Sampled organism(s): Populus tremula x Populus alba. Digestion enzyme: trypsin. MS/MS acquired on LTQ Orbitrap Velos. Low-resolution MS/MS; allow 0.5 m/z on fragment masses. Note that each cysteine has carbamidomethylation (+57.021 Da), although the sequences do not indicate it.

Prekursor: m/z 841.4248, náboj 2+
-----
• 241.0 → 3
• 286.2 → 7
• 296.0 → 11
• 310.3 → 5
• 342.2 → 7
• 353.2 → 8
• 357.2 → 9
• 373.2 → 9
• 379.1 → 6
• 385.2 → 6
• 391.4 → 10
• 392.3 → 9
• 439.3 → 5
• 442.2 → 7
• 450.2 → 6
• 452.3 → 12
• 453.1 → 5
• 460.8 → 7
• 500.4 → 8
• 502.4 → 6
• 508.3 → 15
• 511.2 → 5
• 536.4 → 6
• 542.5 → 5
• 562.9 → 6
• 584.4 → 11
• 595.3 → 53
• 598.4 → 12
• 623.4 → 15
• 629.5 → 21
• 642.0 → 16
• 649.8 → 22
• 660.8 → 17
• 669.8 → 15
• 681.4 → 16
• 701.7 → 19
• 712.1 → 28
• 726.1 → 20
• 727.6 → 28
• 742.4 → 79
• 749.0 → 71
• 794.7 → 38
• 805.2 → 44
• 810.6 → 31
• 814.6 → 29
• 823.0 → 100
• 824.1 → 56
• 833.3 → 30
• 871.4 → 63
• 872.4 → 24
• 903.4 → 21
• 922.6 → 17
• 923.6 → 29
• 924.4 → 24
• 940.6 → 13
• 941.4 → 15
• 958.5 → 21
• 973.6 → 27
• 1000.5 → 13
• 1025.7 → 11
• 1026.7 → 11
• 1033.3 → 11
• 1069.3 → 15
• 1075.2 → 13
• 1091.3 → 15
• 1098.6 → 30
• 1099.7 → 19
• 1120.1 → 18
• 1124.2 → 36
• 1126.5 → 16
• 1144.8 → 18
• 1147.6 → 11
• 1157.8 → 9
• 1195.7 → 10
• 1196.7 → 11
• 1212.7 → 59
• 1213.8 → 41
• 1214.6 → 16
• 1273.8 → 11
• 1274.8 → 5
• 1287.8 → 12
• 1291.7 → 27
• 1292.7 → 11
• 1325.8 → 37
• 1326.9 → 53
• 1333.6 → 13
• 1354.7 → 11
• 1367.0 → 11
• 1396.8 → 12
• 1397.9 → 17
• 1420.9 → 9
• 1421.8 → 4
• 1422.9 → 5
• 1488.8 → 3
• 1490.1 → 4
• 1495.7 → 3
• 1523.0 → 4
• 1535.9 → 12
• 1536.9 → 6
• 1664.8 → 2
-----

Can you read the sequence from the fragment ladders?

The precursor at m/z 841.4248, charge 2+, has a neutral mass of 1680.835 Da.

Reading from the C-terminal end, the y series starts at water plus a proton (19.018):
y? 595.3: +576.3 = a gap of unknown composition
y? 742.4: +147.1 = F
y? 871.4: +129.0 = E
y? 1098.6: +227.2 = a gap that could be A + R, or K/Q + V, or L/I + N
y? 1212.7: +114.1 = N
y? 1325.8: +113.1 = L/I
y? 1396.8: +71.0 = A
y? 1495.7: +98.9 = V
What remains between the final y ion and the whole peptide (MH+)? 186.1 = a gap that could be W, or A + D, or E + G, or S + V

Start at 1.007 (a proton) and follow the b series from the N-terminus:
b? 286.2: +285.2 = a gap that could be E + R, or V + W
b? 357.2: +71.0 = A
b? 584.4: +227.2 = a gap that could be A + R, or K/Q + V, or L/I + N
b? 940.6: +356.2 = a gap of unknown composition
b? 1144.8: +204.2 = a gap that could be F + G, or G + M(+15.99)
b? 1291.7: +146.9 = F
b? 1420.9: +129.2 = E
b? 1535.9: +115.0 = D
Remainder from the last b ion to MH+ minus water: 127.9 = K/Q

From b 1144.8, y 595.3 and the neutral mass: 57.3 = G

Sequence with mass gaps: {186.1}VALN{227.2}EFGFED(K/Q). Leu and Ile weigh the same, so both are written L.

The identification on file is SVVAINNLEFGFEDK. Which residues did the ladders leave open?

186.1 Da is SV, whose residues add up to 186.100.
227.2 Da is NL, whose residues add up to 227.127.
Peptide mass: 1680.836 Da (calculated).

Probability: 0.99
Peaks accounted for:
742.4: y6
871.4: y7
1212.7: y10
595.3: y5
1213.8: y10 isotope
1325.8: y11
833.3: prec-NH3++
1098.6: y9
923.6: b9-NH3
1291.7: b12
872.4: y7 isotope
1099.7: y9 isotope
1144.8: b11
922.6: b9-H2O
681.4: b7-NH3
940.6: b9
1396.8: y12
452.3: b5-H2O
1535.9: b14
584.4: b6
1292.7: b12 isotope
357.2: b4
1420.9: b13
286.2: b3
1536.9: b14 isotope
453.1: b5-H2O isotope
1421.8: b13 isotope
1495.7: y13